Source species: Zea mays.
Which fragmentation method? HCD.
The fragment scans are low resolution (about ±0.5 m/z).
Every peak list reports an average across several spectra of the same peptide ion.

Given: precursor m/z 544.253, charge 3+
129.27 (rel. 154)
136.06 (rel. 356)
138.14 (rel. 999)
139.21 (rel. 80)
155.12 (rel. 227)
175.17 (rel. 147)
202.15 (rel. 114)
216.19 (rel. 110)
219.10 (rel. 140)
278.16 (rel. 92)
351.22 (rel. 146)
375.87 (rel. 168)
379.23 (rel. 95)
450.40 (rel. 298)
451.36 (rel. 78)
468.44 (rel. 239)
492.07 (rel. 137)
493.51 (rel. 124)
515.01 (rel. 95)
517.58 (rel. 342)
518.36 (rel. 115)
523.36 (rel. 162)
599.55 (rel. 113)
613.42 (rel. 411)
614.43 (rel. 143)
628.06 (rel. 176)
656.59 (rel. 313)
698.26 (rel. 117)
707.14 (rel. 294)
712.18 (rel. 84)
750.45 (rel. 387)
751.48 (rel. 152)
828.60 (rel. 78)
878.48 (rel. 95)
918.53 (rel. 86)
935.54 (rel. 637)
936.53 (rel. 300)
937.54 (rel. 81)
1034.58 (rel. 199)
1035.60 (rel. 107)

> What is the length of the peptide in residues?
Number of residues: 14.

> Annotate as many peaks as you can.
175.17	y1
450.40	y3
613.42	y4
750.45	y5
375.87	y5(2+)
878.48	y6
935.54	y7
468.44	y7(2+)
1034.58	y8
517.58	y8(2+)
599.55	y9(2+)
628.06	y10(2+)
656.59	y11(2+)
707.14	y12(2+)
219.10	b2
918.53	y7-NH3
136.06	immonium Y
451.36	y3 isotope
614.43	y4 isotope
751.48	y5 isotope
936.53	y7 isotope
1035.60	y8 isotope

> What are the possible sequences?
AM(ox)TGGYVGQHYFQR
How sure: almost certain, 99%

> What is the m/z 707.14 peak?
m/z 707.14 is due to y12(2+), that is, the last 12 residues (TGGYVGQHYFQR), charge 2+.

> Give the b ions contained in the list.
b2.

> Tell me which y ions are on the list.
y1, y3, y4, y5, y6, y7, y8, y9, y10, y11 and y12.